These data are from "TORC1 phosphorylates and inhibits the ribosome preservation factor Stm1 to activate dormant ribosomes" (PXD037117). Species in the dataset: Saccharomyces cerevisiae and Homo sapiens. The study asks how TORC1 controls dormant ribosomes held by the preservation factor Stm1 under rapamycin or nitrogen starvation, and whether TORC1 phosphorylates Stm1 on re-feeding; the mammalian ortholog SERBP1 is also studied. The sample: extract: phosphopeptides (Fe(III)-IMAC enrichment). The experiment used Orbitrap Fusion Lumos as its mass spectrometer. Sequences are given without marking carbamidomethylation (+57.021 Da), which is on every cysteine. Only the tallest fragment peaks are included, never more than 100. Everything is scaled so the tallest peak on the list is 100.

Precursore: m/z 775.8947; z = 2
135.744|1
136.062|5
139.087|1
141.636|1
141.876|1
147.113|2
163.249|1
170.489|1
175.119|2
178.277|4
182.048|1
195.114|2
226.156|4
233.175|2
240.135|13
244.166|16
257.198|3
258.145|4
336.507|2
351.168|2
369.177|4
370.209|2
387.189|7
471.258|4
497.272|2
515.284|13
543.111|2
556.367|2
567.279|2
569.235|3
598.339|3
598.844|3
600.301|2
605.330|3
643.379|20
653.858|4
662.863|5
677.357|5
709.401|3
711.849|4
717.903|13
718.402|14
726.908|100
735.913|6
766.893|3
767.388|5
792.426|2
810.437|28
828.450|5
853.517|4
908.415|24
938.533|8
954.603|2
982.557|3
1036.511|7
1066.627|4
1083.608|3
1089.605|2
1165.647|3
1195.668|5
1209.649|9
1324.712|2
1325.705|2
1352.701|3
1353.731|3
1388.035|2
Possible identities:
#1 KEEKKPIETGS(ph)PK - 99%
Mods: phosphorylation on S11
Calculated mass: 1549.7753 Da
Bond coverage: 10 of 12
Order taken from the database: P6-I7, G10-S11
Labelled peaks:
- 147.113: y1
- 226.156: y2-H2O
- 240.135: b2-H2O
- 244.166: y2
- 257.198: internal-KK
- 258.145: b2
- 369.177: b3-H2O
- 370.209: y4-H3PO4
- 387.189: b3
- 471.258: y5-H3PO4
- 497.272: b4-H2O
- 515.284: b4
- 569.235: y5
- 598.339: y11-H3PO4++
- 598.844: y11-H3PO4++ isotope
- 600.301: y6-H3PO4
- 605.330: b11-H3PO4++
- 643.379: b5
- 653.858: b12-H3PO4++
- 662.863: y12-H3PO4++
- 711.849: y12++
- 726.908: parent-H3PO4++
- 766.893: parent-H2O++
- 767.388: parent-NH3++
- 810.437: y8-H3PO4
- 853.517: b7
- 908.415: y8
- 938.533: y9-H3PO4
- 982.557: b8
- 1036.511: y9
- 1066.627: y10-H3PO4
- 1083.608: b9
- 1195.668: y11-H3PO4
- 1209.649: b11-H3PO4
- 1324.712: y12-H3PO4
- 1325.705: y12-H3PO4 isotope